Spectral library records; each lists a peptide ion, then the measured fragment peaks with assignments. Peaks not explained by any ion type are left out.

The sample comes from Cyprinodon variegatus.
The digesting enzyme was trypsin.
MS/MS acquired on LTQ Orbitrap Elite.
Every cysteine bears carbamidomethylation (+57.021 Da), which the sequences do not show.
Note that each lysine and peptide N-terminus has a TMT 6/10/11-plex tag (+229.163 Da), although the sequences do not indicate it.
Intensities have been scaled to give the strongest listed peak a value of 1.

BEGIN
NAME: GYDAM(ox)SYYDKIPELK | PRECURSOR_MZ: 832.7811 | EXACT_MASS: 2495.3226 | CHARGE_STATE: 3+
 Peak m/z   rel_int       ion
-----------------------------
  136.076     0.100 Y immonium
  230.170     1.000 cleaved tag
  287.192     0.070        b1
  376.276     0.171        y1
  422.261     0.134        a2
  489.361     0.137        y2
  565.281     0.362        b3
  593.403     0.116      y6++
  715.455     0.798        y4
  806.390     0.114  b6-CH4SO
  828.540     0.067        y5
END
Confidence: near certain, 99%

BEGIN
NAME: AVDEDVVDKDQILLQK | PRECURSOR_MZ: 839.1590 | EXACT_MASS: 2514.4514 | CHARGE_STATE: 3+
 Peak m/z   rel_int       ion
-----------------------------
  230.170     1.000 cleaved tag
  273.212     0.127        a1
  301.207     0.293        b1
  376.276     0.332        y1
  400.275     0.126        b2
  504.335     0.171        y2
  515.301     0.253        b3
  617.417     0.257        y3
  687.388     0.086 internal-VDKD
  730.502     0.149        y4
  759.371     0.513        b5
  830.445     0.063        a6
  836.941     0.117     b11++
  858.431     0.167        b6
  893.481     0.118     b12++
  950.023     0.152     b13++
  957.501     0.126        b7
 1072.532     0.246        b8
 1443.928     0.184        y8
 1544.807     0.403       b10
END
Confidence: near certain, 99%

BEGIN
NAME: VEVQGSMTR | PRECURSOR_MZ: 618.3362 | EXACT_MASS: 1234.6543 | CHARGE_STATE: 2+
 Peak m/z   rel_int       ion
-----------------------------
  101.071     0.049 Q immonium
  104.053     0.105 M immonium
  112.087     0.073 R-NH3 immonium
  158.092     0.122    y1-NH3
  175.119     0.372        y1
  230.170     1.000 cleaved tag
  259.140     0.141    y2-NH3
  276.167     0.049        y2
  301.244     0.197        a1
  329.238     0.177        b1
  390.181     0.061    y3-NH3
  430.287     0.052        a2
  458.281     0.352        b2
  529.352     0.064        a3
  534.234     0.032    y5-NH3
  551.258     0.066        y5
  557.348     0.217        b3
  609.328     0.047 parent-H2O++
  662.292     0.044    y6-NH3
  679.320     0.075        y6
  685.408     0.128        b4
  742.430     0.224        b5
  778.389     0.166        y7
  801.464     0.065        a6
  811.447     0.034    b6-H2O
  829.462     0.208        b6
  907.429     0.195        y8
 1235.661     0.584    parent
END
Confidence: near certain, 99%